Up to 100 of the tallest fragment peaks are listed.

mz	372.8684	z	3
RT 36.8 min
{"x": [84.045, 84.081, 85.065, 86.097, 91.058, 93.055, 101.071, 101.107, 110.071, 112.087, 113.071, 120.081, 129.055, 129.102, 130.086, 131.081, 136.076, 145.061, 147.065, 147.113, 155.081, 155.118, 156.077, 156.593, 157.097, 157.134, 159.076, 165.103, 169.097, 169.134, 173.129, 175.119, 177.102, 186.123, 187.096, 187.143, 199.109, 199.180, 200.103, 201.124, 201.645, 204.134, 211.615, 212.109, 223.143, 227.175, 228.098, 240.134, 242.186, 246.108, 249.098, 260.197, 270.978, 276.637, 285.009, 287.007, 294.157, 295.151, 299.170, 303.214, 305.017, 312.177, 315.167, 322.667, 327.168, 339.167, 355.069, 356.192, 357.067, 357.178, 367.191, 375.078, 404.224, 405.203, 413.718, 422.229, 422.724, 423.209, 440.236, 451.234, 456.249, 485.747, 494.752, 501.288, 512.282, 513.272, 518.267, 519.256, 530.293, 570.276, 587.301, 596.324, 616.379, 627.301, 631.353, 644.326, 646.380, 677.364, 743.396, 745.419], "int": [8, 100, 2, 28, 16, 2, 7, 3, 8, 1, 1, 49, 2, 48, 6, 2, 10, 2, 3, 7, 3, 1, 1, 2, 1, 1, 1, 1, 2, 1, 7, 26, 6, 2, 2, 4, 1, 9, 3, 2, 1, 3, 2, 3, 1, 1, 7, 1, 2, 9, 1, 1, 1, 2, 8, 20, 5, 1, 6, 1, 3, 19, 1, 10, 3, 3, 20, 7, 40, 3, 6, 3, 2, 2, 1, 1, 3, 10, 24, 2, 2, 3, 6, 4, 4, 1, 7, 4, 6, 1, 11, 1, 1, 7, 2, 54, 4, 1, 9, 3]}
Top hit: KSGTVGFQHR
Probability: 0.99
Close rivals: none found
PTMs: none; Molecular formula: C48H77N17O14; Calculated mass: 1115.5836 Da; Precursor mass error: -0.2 ppm; Share of listed intensity explained: 56%; Backbone bonds with an ion: 9 of 9; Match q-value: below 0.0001; Taxon: Drosophila melanogaster; Residues the ladder does not order: none
Peaks accounted for:
84.045 Imm-Q-17
84.081 Imm-K-17
101.071 Imm-Q
101.107 a1
110.071 Imm-H
112.087 Imm-R-17
120.081 Imm-F
156.593 y2^2
175.119 y1
199.109 b2-17
212.109 y3-17^2
228.098 int. SGT-18
246.108 int. SGT
294.157 y4^2
295.151 y2-17
312.177 y2
315.167 int. GTVG
322.667 y5^2
356.192 b4-18
357.178 b4-17
367.191 precursor-17^3
413.718 y7-18^2
422.229 y3-18
422.724 y7^2
423.209 y3-17
440.236 y3
451.234 y8^2
456.249 b5-17
485.747 y9-18^2
494.752 y9^2
512.282 b6-18
513.272 b6-17
530.293 b6
570.276 y4-17
587.301 y4
627.301 y5-17
644.326 y5
677.364 b7
743.396 y6

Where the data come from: Sample species: Drosophila melanogaster. Digestion was done with trypsin. Source instrument: Q Exactive.